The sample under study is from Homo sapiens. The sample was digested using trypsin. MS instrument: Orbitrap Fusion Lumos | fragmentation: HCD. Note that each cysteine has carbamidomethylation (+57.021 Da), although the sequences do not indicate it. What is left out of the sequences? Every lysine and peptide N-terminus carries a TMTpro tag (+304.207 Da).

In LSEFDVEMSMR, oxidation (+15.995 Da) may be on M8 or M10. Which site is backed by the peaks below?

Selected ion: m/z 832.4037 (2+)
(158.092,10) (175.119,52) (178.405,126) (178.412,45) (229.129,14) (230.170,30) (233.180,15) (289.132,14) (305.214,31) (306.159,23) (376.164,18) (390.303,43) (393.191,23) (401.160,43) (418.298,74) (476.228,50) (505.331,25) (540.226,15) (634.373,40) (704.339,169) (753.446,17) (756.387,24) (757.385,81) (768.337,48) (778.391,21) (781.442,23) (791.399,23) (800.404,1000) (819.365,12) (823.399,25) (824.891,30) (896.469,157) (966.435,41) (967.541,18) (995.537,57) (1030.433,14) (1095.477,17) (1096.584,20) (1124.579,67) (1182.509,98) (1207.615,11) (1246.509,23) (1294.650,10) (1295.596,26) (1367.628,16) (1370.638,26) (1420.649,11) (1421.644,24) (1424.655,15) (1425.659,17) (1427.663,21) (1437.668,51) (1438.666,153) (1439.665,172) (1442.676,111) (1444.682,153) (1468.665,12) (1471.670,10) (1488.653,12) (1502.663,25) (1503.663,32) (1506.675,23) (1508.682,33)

So it is M8: LSEFDVEM[+15.9949]SMR. ion(s): y2 at 306.159 and y3 at 393.191 | fits: M8 | does not fit: M10.

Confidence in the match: 99%
Fragment matches: {"158.092": "y1-NH3", "175.119": "y1", "289.132": "y2-NH3", "305.214": "whole tag", "306.159": "y2", "376.164": "y3-NH3", "390.303": "a1", "393.191": "y3", "418.298": "b1", "476.228": "y4-CH4SO", "505.331": "b2", "540.226": "y4", "634.373": "b3", "704.339": "y6-CH4SO", "753.446": "a4", "768.337": "y6", "781.442": "b4", "800.404": "p-CH4SO(2+)", "819.365": "y7-CH4SO", "823.399": "p-H2O(2+)", "896.469": "b5", "966.435": "y8-CH4SO", "967.541": "a6", "995.537": "b6", "1030.433": "y8", "1095.477": "y9-CH4SO", "1096.584": "a7", "1124.579": "b7", "1182.509": "y10-CH4SO", "1207.615": "b8-CH4SO", "1246.509": "y10", "1294.650": "b9-CH4SO", "1471.670": "b10-H2O"}